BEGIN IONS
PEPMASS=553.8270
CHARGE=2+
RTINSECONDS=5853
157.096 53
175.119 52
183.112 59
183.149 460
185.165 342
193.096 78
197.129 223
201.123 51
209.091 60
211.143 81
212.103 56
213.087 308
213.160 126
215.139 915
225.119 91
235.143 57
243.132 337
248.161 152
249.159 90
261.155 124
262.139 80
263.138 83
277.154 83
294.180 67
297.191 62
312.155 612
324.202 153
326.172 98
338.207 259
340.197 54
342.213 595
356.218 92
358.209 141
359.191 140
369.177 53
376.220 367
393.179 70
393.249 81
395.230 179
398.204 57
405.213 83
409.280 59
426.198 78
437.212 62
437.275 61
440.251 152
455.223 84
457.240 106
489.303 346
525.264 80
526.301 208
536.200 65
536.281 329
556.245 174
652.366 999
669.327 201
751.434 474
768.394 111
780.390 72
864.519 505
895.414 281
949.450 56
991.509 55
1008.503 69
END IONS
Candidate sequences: {"EILVYIQTK": "very strong"}
PTMs: none | Molecular formula: C52H87N11O15 | Share of listed intensity explained: 48% | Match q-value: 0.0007 | From protein: Uncharacterized protein aq_820 (aq_820, O67001) | Protein positions: 13-21 | Protein's organism: Aquifex aeolicus | Measured neutral mass: 1105.639 Da | Order not shown by the fragments: E1-I2, T8-K9
Fragment matches: 248.161 y2+ +TK, 376.220 y3+ +Q, 489.303 y4+ +I, 652.366 y5+ +Y, 751.434 y6+ +V, 864.519 y7+ +L, 243.132 b2+ +EI, 356.218 b3+ +L, 358.209 y3-H2O+, 359.191 y3-NH3+, 338.207 b3-H2O+, 437.275 b4-H2O+, 215.139 a2+, 185.165 int LV-CO, 213.160 int LV, 235.143 int VY-CO, 249.159 int YI-CO, 263.138 int VY, 277.154 int YI, 405.213 int YIQ

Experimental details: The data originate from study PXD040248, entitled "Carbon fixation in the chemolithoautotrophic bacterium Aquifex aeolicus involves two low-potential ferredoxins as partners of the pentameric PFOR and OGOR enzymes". The sample is from Aquifex aeolicus. Sample conditions: strain: VF5; material: cells; medium: SME mineral medium with thiosulfate under H2/CO2; time: late exponential phase; extract: total protein extract (5% SDS), S-Trap digestion. Proteins were digested with trypsin. The peptide ions were fragmented by HCD; the mass spectrometer was Q Exactive.